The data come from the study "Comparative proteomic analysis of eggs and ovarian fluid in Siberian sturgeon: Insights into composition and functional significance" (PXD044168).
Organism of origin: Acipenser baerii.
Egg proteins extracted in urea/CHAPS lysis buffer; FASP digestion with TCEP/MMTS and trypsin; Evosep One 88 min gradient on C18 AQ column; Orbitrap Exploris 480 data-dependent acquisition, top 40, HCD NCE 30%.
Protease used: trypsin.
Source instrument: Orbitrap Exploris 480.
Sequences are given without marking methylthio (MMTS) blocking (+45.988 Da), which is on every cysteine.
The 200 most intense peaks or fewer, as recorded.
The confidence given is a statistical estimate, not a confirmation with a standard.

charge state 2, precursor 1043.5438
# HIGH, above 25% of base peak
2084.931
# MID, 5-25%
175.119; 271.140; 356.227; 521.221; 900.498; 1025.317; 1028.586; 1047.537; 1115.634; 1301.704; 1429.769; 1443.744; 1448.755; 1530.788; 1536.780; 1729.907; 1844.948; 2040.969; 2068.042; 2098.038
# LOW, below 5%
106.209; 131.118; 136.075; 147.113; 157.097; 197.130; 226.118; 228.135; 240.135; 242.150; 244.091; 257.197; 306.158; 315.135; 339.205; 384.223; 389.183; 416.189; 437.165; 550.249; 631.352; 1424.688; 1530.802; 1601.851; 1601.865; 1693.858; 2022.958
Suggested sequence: LQDGAATQWSKPLLAAEMR
Probability: 99%
Molecular formula: C91H148N26O28S
Mass error: +2.6 ppm
Matched intensity: 27%
Cleavages seen: 11 of 18
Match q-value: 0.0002
Measured neutral mass: 2085.073 Da
Matched peaks:
- 175.119: y1
- 242.150: b2
- 244.091: internal DGA
- 306.158: y2
- 900.498: y8
- 1028.586: y9
- 1115.634: y10
- 1301.704: y11
- 1429.769: y12
- 1530.802: y13
- 1601.851: y14
- 1729.907: y16
- 1844.948: y17